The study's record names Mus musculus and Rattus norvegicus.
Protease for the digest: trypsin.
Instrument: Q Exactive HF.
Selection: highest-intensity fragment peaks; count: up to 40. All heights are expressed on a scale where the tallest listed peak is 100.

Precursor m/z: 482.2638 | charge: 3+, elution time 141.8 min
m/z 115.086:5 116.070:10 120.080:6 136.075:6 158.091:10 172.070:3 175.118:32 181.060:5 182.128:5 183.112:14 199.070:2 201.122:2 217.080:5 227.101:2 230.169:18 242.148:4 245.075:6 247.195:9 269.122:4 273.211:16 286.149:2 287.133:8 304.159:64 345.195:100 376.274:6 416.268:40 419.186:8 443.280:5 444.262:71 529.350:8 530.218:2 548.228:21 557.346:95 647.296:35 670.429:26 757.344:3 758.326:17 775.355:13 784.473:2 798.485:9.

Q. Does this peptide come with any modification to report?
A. Yes. To be listed: a TMT 6/10/11-plex tag on the N-terminus.

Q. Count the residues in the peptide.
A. Peptide length = 10 residues.

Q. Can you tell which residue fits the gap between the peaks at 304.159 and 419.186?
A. Gap: 115.027 | Match: aspartate (D) | Residue mass: 115.027

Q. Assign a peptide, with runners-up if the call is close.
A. {"[+229.1629]-DVLLQVEDER": "secure"}

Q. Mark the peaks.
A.
345.195: b1
557.346: b3
444.262: b2
304.159: y2
416.268: a2
647.296: y5
175.118: y1
670.429: b4
548.228: y4
230.169: whole tag
758.326: y6-NH3
775.355: y6
158.091: y1-NH3
798.485: b5
529.350: a3
287.133: y2-NH3
419.186: y3
245.075: ED internal
217.080: ED-CO internal
242.148: LQ internal
757.344: y6-H2O
530.218: y4-H2O
286.149: y2-H2O

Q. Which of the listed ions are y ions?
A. y1, y2, y3, y4, y5 and y6.

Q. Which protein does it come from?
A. Myosin-9 (Myh9, Q8VDD5, Mus musculus), residues 1846 to 1855 (not unique: other genes encoding it, 1).

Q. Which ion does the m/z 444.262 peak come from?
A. For m/z 444.262, the assignment is b2: the first 2 residues (DV), charge 1+.

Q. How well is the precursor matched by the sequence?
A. The m/z should be 482.2663 in theory, so the error is -5.3 ppm.